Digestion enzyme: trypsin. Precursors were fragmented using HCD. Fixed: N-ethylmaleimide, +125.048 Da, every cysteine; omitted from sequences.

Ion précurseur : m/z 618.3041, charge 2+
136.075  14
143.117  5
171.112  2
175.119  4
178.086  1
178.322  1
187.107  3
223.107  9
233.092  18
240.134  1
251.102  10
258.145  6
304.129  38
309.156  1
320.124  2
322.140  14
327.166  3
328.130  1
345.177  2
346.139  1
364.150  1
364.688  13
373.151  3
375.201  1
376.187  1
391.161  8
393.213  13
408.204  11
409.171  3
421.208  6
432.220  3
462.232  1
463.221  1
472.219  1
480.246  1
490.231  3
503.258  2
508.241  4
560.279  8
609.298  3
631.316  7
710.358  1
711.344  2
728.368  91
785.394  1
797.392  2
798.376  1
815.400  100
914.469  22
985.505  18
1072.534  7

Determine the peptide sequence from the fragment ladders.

For precursor m/z 618.3041 and charge 2+: neutral mass 1234.594 Da.

Reading from the C-terminal end, the y series starts at water plus a proton (19.018):
y1 175.119: +156.101 = R
y3 375.201: +200.082 = a gap (could be A + E, in either order)
y4 432.220: +57.019 = G
y5 503.258: +71.038 = A
y6 560.279: +57.021 = G
y7 631.316: +71.037 = A
y8 728.368: +97.052 = P
y9 815.400: +87.032 = S
y10 914.469: +99.069 = V
y11 985.505: +71.036 = A
y12 1072.534: +87.029 = S
Between the last y ion and the whole peptide (MH+): 163.07 = Y

The b series is read from the N-terminus and starts from a proton (1.007):
b2 251.102: +250.095 = a gap (could be S + Y, in either order)
b3 322.140: +71.038 = A
b4 421.208: +99.068 = V
b5 508.241: +87.033 = S

That gives YSAVSPAGAG<gap 200.082>R; these steps do not settle the rest.

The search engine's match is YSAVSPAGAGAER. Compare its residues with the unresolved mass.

The gap of 200.082 is AE, calculated 200.080.
Its calculated mass is 1234.594 Da, and the precursor gives 1234.594.

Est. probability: 99%
Identified fragments: {"815.400": "y9", "728.368": "y8", "304.129": "b3-H2O", "914.469": "y10", "233.092": "b2-H2O", "985.505": "y11", "136.075": "imm Y", "322.140": "b3", "393.213": "a4", "364.688": "y8²⁺", "408.204": "y9²⁺", "251.102": "b2", "223.107": "a2", "560.279": "y6", "1072.534": "y12", "631.316": "y7", "258.145": "internal SAV", "421.208": "b4", "143.117": "internal AV-CO", "508.241": "b5", "175.119": "y1", "490.231": "b5-H2O", "432.220": "y4", "187.107": "internal VS", "609.298": "p-H2O²⁺", "797.392": "y9-H2O", "345.177": "internal SAVS", "171.112": "internal AV", "503.258": "y5", "711.344": "y8-NH3", "480.246": "a5", "375.201": "y3", "798.376": "y9-NH3", "240.134": "internal SAV-H2O", "710.358": "y8-H2O"}